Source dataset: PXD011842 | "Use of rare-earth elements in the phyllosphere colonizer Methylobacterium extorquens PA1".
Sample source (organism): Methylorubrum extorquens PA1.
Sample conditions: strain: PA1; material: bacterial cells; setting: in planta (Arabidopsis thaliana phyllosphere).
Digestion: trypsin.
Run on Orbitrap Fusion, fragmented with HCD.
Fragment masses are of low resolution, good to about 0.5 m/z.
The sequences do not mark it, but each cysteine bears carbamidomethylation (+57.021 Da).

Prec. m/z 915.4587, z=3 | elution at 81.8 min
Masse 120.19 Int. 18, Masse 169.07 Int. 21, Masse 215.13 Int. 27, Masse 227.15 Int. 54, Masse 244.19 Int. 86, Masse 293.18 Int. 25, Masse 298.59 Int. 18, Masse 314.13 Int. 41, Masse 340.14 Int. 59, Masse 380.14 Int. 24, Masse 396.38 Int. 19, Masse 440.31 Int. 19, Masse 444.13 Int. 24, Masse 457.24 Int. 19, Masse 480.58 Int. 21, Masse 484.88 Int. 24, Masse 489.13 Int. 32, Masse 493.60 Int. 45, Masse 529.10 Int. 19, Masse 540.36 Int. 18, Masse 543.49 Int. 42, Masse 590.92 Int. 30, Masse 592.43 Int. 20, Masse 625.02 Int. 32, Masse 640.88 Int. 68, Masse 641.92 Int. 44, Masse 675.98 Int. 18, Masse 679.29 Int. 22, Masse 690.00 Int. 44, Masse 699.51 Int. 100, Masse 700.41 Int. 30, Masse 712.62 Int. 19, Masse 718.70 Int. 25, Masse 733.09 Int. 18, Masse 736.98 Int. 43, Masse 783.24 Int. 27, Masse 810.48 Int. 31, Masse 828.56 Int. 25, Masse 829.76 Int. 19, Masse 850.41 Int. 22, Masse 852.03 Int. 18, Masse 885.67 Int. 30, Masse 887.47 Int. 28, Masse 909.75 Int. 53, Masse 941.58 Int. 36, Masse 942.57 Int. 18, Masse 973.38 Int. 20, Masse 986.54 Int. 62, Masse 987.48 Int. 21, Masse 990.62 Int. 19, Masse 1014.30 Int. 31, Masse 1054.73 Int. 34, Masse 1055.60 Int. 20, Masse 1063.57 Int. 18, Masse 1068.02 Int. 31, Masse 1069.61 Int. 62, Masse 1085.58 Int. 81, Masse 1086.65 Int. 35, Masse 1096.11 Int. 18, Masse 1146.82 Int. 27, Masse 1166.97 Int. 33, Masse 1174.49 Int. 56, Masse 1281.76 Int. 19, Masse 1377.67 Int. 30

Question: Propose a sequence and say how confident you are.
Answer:
1. ARPDGQFDVVYESPELIEPNPFPK (prob. 99%)

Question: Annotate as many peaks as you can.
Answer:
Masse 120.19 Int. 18 imm. F, Masse 169.07 Int. 21 ?, Masse 215.13 Int. 27 ?, Masse 227.15 Int. 54 ?, Masse 244.19 Int. 86 y2, Masse 293.18 Int. 25 ?, Masse 298.59 Int. 18 ?, Masse 314.13 Int. 41 ?, Masse 340.14 Int. 59 ?, Masse 380.14 Int. 24 ?, Masse 396.38 Int. 19 ?, Masse 440.31 Int. 19 b4, Masse 444.13 Int. 24 ?, Masse 457.24 Int. 19 ?, Masse 480.58 Int. 21 ?, Masse 484.88 Int. 24 ?, Masse 489.13 Int. 32 ?, Masse 493.60 Int. 45 ?, Masse 529.10 Int. 19 ?, Masse 540.36 Int. 18 ?, Masse 543.49 Int. 42 b10++, Masse 590.92 Int. 30 ?, Masse 592.43 Int. 20 y10++, Masse 625.02 Int. 32 b11++, Masse 640.88 Int. 68 y11++, Masse 641.92 Int. 44 ?, Masse 675.98 Int. 18 ?, Masse 679.29 Int. 22 ?, Masse 690.00 Int. 44 ?, Masse 699.51 Int. 100 y6, Masse 700.41 Int. 30 y6 13C, Masse 712.62 Int. 19 ?, Masse 718.70 Int. 25 ?, Masse 733.09 Int. 18 b13++, Masse 736.98 Int. 43 ?, Masse 783.24 Int. 27 ?, Masse 810.48 Int. 31 y7-H2O, Masse 828.56 Int. 25 y7, Masse 829.76 Int. 19 ?, Masse 850.41 Int. 22 ?, Masse 852.03 Int. 18 ?, Masse 885.67 Int. 30 ?, Masse 887.47 Int. 28 b8, Masse 909.75 Int. 53 precursor-H2O+++, Masse 941.58 Int. 36 y8, Masse 942.57 Int. 18 y8 13C, Masse 973.38 Int. 20 ?, Masse 986.54 Int. 62 b9, Masse 987.48 Int. 21 b9 13C, Masse 990.62 Int. 19 ?, Masse 1014.30 Int. 31 ?, Masse 1054.73 Int. 34 y9, Masse 1055.60 Int. 20 y9 13C, Masse 1063.57 Int. 18 ?, Masse 1068.02 Int. 31 ?, Masse 1069.61 Int. 62 ?, Masse 1085.58 Int. 81 b10, Masse 1086.65 Int. 35 b10 13C, Masse 1096.11 Int. 18 ?, Masse 1146.82 Int. 27 ?, Masse 1166.97 Int. 33 ?, Masse 1174.49 Int. 56 ?, Masse 1281.76 Int. 19 ?, Masse 1377.67 Int. 30 b12

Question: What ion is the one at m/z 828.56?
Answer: For m/z 828.56, the assignment is y7: the last 7 residues (EPNPFPK), charge 1+.

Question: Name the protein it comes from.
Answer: Short-chain amide-urea binding porin (fmdD, A0A2N9AVZ9), residues 387 to 410; the same sequence is also encoded elsewhere (other genes: 1).

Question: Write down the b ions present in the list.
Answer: b4, b8, b9, b10, b11, b12 and b13.